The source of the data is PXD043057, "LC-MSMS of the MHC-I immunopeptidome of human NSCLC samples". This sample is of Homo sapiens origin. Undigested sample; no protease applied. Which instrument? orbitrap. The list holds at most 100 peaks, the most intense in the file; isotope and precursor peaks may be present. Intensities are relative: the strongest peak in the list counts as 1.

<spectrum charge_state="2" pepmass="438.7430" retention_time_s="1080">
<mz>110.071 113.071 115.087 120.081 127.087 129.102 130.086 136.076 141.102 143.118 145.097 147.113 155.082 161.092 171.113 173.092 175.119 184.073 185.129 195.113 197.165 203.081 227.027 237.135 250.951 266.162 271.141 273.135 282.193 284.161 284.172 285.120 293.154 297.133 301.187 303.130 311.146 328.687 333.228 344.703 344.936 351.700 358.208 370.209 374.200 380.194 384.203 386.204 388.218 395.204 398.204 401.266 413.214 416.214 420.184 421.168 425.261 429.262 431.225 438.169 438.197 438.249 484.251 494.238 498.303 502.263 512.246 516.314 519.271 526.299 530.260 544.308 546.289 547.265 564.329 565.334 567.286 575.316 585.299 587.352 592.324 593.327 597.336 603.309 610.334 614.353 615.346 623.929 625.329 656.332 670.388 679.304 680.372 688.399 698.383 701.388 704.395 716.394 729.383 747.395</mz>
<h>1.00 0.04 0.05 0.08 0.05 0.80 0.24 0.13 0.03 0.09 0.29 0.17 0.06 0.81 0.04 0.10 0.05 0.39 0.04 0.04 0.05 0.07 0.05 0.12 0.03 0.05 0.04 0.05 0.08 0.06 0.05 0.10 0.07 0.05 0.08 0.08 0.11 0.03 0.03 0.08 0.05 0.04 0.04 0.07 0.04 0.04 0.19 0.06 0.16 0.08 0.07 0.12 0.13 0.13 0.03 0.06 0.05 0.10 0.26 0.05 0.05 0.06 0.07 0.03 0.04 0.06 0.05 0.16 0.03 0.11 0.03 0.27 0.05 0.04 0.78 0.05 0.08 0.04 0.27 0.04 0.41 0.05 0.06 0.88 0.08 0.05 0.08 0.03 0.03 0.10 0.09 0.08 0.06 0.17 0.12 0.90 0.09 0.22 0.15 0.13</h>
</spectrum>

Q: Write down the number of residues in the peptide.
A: Peptide length = 10 residues.

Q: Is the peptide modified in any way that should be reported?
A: No, none to report.

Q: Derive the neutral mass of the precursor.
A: First m/z − 1.00728, then × 2: 875.471 Da.

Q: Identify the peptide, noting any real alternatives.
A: TAKSGTGIAA
Chance of being right: 99%

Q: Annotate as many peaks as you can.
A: 145.10 a2; 155.08 b2-H2O; 161.09 y2; 173.09 b2; 284.16 b3-NH3; 293.15 b7-H2O^2+; 301.19 b3; 303.13 internal SGTG; 370.21 b4-H2O; 388.22 b4; 546.29 b6; 575.32 a7; 585.30 b7-H2O; 603.31 b7; 688.40 a8; 698.38 b8-H2O; 704.40 y8; 716.39 b8